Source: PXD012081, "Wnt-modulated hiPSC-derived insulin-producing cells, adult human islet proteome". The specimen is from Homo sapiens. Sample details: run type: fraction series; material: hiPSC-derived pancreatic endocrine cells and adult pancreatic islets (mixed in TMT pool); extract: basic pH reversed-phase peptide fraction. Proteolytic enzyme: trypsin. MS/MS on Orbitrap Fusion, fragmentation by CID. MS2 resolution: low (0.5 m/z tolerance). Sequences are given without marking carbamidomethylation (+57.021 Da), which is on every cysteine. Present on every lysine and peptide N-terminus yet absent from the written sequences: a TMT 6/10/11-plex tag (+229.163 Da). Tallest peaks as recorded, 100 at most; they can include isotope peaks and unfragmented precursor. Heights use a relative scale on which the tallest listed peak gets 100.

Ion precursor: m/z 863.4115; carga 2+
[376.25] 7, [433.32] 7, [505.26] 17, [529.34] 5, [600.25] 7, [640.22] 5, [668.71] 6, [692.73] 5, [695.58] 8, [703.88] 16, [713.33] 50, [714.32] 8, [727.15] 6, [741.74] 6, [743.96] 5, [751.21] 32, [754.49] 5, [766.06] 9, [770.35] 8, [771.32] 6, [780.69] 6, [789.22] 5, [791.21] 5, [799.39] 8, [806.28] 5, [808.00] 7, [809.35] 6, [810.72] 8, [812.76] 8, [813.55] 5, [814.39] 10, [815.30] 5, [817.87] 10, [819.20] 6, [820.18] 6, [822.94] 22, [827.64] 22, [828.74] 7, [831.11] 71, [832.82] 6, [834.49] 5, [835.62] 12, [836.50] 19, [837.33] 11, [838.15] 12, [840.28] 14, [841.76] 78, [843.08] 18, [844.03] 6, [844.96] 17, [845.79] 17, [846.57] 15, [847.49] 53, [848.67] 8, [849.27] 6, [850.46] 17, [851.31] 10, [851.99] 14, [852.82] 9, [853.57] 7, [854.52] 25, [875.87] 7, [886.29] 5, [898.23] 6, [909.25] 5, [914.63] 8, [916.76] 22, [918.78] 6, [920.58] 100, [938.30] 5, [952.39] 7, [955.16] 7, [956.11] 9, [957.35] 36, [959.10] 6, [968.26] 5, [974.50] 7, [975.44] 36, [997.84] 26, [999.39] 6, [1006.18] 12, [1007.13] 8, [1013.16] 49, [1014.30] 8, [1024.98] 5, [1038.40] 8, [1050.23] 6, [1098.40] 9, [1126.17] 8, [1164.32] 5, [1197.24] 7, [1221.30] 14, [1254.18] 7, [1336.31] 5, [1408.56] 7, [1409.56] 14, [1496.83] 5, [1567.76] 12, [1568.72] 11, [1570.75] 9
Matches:
1) CDMDFDIAGPSIR (99%)
Molecular formula: C70[13C]4H117N18[15N]O24S2; Intensity explained: 21%; Backbone bonds with an ion: 7 of 12; Taxon: Homo sapiens; Peptide ends: one end was not made by the enzyme; Stretches of unproven order: M3-D4, G9-R13
Assigned peaks: 505.26 = b2, 529.34 = y5, 600.25 = y6, 668.71 = y12 2+, 713.33 = y7, 714.32 = y7 isotope, 751.21 = b4, 854.52 = prec-H2O 2+, 898.23 = b5, 975.44 = y9, 1013.16 = b6, 1014.30 = b6 isotope, 1098.40 = a7, 1126.17 = b7, 1221.30 = y11